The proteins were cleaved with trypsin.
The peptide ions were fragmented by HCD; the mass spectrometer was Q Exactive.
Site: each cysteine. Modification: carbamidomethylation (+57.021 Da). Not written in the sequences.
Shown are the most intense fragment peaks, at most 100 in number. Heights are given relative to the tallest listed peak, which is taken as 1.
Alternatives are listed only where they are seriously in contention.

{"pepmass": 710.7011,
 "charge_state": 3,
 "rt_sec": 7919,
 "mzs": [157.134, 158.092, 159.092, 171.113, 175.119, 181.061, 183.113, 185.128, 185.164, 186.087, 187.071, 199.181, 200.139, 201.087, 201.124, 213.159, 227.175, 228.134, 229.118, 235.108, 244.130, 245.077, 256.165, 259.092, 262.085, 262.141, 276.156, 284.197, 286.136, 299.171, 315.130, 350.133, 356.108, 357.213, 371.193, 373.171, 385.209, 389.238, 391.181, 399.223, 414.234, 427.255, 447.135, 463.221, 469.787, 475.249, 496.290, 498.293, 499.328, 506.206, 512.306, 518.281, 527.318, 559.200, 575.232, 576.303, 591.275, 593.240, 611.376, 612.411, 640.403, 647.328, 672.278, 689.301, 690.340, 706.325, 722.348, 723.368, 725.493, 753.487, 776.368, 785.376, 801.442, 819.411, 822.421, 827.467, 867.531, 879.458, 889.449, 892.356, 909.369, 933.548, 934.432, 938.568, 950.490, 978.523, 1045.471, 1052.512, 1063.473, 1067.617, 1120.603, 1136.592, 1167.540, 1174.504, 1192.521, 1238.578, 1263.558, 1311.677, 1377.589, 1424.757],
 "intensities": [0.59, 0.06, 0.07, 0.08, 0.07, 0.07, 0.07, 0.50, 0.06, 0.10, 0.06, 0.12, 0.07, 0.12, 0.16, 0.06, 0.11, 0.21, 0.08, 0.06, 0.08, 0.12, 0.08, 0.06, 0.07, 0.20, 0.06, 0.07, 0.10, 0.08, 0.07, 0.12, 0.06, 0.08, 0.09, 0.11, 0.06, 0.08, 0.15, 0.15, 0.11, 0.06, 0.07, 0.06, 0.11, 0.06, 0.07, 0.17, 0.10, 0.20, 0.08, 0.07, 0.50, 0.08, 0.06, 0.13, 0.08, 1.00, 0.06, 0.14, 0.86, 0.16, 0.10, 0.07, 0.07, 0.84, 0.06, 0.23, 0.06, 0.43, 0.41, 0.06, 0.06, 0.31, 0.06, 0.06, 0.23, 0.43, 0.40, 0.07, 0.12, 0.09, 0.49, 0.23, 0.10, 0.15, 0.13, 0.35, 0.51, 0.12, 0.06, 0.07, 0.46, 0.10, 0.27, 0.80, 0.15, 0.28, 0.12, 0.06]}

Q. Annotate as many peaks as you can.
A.
262.141  y2 +DK
391.181  y3 +E
506.206  y4 +D
593.240  y5 +S
706.325  y6 +L
819.411  y7 +L
934.432  y8 +D
1063.473  y9 +E
1192.521  y10 +E
1263.558  y11 +A
1377.589  y12 +N
689.301  y12++
244.130  b2 +KN[Deamidated]
414.234  b4 +GL
527.318  b5 +I
640.403  b6 +I
753.487  b7 +I
867.531  b8 +N
938.568  b9 +A
469.787  b9++
1067.617  b10 +E
1311.677  b12 +ED
1424.757  b13 +L
373.171  y3-H2O
575.232  y5-H2O
1045.471  y9-H2O
1174.504  y10-H2O
612.411  a6
725.493  a7
158.092  int(NA-CO)
171.113  int(GL)
183.113  int(LS-H2O)
186.087  int(NA)
199.181  int(LI-CO)
200.139  int(IN-CO)
201.087  int(AE)
201.124  int(LS)
227.175  int(LI)
228.134  int(IN)
229.118  int(DL)
245.077  int(ED)
259.092  int(EE)
284.197  int(GLI)
299.171  int(INA)
315.130  int(NAE)
399.223  int(N[Deamidated]GLI)
447.135  int(SDED)

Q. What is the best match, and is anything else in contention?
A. KN[Deamidated]GLIIINAEEDLLSDEDK - 0.98

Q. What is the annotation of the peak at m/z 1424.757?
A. The peak at m/z 1424.757 is assigned to b13, which represents the first 13 residues (KNGLIIINAEEDL), charge 1+.

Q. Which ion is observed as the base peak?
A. Peak m/z 593.240 -> y5: the last 5 residues (SDEDK), charge 1+.

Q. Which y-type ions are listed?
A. y2, y3, y4, y5, y6, y7, y8, y9, y10, y11 and y12.